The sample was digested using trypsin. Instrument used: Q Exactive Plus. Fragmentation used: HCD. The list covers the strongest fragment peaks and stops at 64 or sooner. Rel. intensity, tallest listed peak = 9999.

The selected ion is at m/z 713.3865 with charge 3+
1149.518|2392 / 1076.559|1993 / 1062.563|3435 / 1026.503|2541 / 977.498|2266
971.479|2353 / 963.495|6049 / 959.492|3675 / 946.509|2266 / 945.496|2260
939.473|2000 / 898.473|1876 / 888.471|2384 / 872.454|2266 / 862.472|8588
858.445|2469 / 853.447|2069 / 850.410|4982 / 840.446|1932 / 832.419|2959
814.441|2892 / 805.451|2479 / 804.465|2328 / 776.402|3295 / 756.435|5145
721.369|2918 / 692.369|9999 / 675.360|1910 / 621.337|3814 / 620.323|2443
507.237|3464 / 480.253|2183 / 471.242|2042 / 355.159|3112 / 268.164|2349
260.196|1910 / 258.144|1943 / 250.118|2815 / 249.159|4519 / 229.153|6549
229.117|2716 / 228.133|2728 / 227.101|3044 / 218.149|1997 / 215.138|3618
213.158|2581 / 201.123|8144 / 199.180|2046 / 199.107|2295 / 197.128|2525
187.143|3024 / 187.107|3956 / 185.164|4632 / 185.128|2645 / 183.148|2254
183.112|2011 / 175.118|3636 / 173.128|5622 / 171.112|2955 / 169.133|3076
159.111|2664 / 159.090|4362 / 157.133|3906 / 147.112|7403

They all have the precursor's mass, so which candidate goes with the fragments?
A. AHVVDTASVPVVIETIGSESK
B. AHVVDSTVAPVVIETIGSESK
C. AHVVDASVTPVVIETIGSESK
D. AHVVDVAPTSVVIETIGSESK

Answer: D, AHVVDVAPTSVVIETIGSESK. Matched b and y fragment ions: 10 for A, 10 for B, 10 for C and 13 for D.

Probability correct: 90%
Peak labels:
147.11 y1+
258.14 int IGS
268.16 int VAP
480.25 b10-H2O++
507.24 y5+
620.32 y6+
621.34 b6+
675.36 y13++
692.37 b7+
721.37 y7+
850.41 y8+
872.45 b9-H2O+
888.47 b18++
959.49 b10-H2O+
963.50 y9+
977.50 b10+
1062.56 y10+
1076.56 b11+